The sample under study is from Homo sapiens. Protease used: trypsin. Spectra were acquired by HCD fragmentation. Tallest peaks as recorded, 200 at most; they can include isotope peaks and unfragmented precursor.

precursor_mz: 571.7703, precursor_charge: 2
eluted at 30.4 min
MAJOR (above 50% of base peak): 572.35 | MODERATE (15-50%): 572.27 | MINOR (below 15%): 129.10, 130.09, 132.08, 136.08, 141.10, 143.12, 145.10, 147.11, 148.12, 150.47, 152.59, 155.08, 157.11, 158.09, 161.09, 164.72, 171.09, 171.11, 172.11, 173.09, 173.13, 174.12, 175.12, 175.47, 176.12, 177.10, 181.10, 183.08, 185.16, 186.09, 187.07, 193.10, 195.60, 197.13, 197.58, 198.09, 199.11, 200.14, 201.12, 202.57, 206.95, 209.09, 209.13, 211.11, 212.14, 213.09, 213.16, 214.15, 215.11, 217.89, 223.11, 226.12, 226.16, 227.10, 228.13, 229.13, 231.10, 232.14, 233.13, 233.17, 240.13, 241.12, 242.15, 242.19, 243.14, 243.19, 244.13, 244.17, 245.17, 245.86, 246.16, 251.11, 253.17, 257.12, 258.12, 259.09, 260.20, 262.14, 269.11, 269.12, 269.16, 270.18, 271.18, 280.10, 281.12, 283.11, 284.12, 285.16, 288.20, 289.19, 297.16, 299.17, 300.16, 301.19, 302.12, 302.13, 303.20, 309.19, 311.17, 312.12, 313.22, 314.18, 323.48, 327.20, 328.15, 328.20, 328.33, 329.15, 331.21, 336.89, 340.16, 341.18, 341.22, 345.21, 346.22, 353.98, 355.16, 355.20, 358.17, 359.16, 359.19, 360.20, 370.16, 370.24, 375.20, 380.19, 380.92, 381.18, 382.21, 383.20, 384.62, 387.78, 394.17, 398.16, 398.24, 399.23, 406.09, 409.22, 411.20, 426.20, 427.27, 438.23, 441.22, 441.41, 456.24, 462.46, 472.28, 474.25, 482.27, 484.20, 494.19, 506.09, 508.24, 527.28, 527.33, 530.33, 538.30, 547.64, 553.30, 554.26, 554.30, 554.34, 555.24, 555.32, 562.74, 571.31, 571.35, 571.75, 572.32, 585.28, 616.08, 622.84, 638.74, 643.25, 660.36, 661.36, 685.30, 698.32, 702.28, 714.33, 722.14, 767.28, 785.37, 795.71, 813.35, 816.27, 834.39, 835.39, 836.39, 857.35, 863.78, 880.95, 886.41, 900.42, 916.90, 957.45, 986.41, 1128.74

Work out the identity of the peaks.
y2 244.17; y3 359.19; y1-H2O 129.10; y1 147.11; a2 158.09; b2 186.09; y2-H2O 226.16; y4 456.24; y1-NH3 130.09; y7 785.37; int(AAT-H2O) 226.12; y8 886.41; y3-H2O 341.18; b3 257.12; y2 iso1 245.17; y3 iso1 360.20; int(TAE-H2O) 284.12; y6 714.33; y5 585.28; b4-H2O 340.16; b5-H2O 411.20; y9 957.45; b4 358.17; int(AAT) 244.13; y4-H2O 438.23; y1 iso1 148.12; int(TAE) 302.13; a3 229.13

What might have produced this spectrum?
(+43.01)-AAATAEEPDPK
Conf.: 0.99